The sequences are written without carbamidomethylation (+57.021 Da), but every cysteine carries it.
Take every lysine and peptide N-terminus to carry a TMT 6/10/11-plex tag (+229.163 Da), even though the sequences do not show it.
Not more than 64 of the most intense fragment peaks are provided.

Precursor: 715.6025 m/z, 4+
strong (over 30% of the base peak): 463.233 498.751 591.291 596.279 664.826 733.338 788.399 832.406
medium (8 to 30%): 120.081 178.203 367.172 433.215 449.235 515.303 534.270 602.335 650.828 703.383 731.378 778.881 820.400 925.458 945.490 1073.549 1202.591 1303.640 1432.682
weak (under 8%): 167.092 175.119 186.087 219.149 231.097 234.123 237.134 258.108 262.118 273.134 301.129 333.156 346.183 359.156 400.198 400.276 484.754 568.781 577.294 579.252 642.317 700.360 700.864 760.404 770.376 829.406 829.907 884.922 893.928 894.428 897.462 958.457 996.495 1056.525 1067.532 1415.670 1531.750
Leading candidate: GIDSEGHAANFVETEQIVHYSGNR
Posterior probability: 99%
Alternative assignments: nothing close
Calculated monoisotopic mass: 2858.3786 Da; Mass error: +0.8 ppm
Interpreted peaks: 788.399: b(6), 733.338: y(6), 596.279: y(5), 664.826: b(11)^2, 832.406: y(7), 591.291: b(10)^2, 463.233: b(7)^2, 498.751: b(8)^2, 731.378: b(5), 515.303: b(3), 945.490: y(8), 433.215: y(4), 534.270: b(9)^2, 778.881: b(13)^2, 1073.549: y(9), 1432.682: y(12), 367.172: y(6)^2, 1303.640: y(11), 925.458: b(7), 820.400: b(14)-H2O^2, 1202.591: y(10), 703.383: a(5), 602.335: b(4), 120.081: immonium F, 301.129: int HY, 996.495: b(8), 894.428: b(15)^2 isotope, 333.156: int ANF, 234.123: int NF-CO, 273.134: int HY-CO, 186.087: int AN, 893.928: b(15)^2, 1531.750: y(13), 1067.532: b(9), 359.156: int TEQ, 897.462: a(7), 175.119: y(1), 346.183: y(3), 760.404: a(6), 237.134: int VH, 262.118: int NF, 884.922: b(15)-H2O^2, 400.276: b(2), 829.907: b(14)^2 isotope, 1056.525: y(9)-NH3, 579.252: y(5)-NH3, 231.097: int ET, 400.198: int VHY, 258.108: int EQ, 829.406: b(14)^2

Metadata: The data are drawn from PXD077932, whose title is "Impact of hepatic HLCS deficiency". The sample analysed here came from Mus musculus. Experimental condition: run type: fraction series; material: liver; genotype: Hlcs floxed; time: 24 h fasted; tmt mix: eGFP-injected control and iCre-injected Hlcs liver knockout; fraction: 19. Peptides were produced with trypsin as the protease. The spectra come from Orbitrap Fusion Lumos, and fragmentation was by HCD.